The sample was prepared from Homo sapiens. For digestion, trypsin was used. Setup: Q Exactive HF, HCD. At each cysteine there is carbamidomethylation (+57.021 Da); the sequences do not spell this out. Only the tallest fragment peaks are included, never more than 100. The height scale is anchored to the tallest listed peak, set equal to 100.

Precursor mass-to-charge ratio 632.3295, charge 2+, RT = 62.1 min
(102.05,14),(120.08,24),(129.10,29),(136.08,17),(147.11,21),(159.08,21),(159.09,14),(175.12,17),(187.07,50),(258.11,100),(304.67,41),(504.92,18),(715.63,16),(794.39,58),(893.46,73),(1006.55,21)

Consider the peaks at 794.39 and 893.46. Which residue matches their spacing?
Difference 99.07, in line with valine (V) (residue mass 99.07).

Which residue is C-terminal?
Arginine (R)

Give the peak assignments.
120.08 immonium F | 159.08 a_2 | 175.12 y_1 | 187.07 b_2 | 258.11 b_3 | 794.39 y_6 | 893.46 y_7 | 1006.55 y_8

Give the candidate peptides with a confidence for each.
1) DAAIVIQCAFR - 99%

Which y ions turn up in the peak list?
y1, y6, y7 and y8.